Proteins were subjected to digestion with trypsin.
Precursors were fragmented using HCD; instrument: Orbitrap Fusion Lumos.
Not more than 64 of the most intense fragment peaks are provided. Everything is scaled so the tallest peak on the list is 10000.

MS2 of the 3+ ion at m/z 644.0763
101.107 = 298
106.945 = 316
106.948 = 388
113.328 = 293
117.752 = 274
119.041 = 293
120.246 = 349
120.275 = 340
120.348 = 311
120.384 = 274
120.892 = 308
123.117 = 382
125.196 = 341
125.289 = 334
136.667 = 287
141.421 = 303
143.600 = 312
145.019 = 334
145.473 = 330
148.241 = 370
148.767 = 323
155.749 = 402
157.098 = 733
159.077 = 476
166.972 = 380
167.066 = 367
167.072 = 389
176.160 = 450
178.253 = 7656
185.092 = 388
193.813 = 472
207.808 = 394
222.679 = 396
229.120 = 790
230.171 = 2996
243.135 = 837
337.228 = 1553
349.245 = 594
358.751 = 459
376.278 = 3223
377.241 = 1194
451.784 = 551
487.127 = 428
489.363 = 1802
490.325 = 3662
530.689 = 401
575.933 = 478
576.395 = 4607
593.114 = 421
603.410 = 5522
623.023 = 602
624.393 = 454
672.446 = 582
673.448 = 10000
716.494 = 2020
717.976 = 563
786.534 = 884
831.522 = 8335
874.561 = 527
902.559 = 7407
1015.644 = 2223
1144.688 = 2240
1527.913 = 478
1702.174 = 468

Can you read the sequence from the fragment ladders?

Neutral precursor mass: 1929.207 Da, from m/z 644.0763 at charge 3+.

Stepping through the y ions from the C-terminus, beginning from water plus a proton (19.018):
y1 376.278: +357.260 = K(+229.16)
y2 489.363: +113.085 = L/I
y3 576.395: +87.032 = S
y4 673.448: +97.053 = P
y5 786.534: +113.086 = L/I
From: last y ion; to: whole peptide (MH+); difference: 1143.68 = a stretch that the mass alone does not identify

b ions, from the N-terminus, starting at a proton (1.007):
b1 377.241: +376.234 = F with the terminal +229.16
b2 490.325: +113.084 = L/I
b3 603.410: +113.085 = L/I
b4 716.494: +113.084 = L/I
b5 831.522: +115.028 = D
b6 902.559: +71.037 = A
b7 1015.644: +113.085 = L/I
b8 1144.688: +129.044 = E

Match = [+229.1629]-FLLIDALELPSLK[+229.1629], mass (calc.) = 1929.196 Da. These steps cannot tell L from I.

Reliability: 0.99
Fragment annotation:
| m/z | ion |
|---|---|
| 376.278 | y1 |
| 489.363 | y2 |
| 576.395 | y3 |
| 673.448 | y4 |
| 337.228 | y4(2+) |
| 786.534 | y5 |
| 377.241 | b1 |
| 490.325 | b2 |
| 603.410 | b3 |
| 716.494 | b4 |
| 831.522 | b5 |
| 902.559 | b6 |
| 1015.644 | b7 |
| 1144.688 | b8 |
| 349.245 | a1 |
| 874.561 | a6 |
| 157.098 | int PS-28 |
| 185.092 | int PS |
| 229.120 | int ID |
| 243.135 | int LE |
| 230.171 | cleaved tag |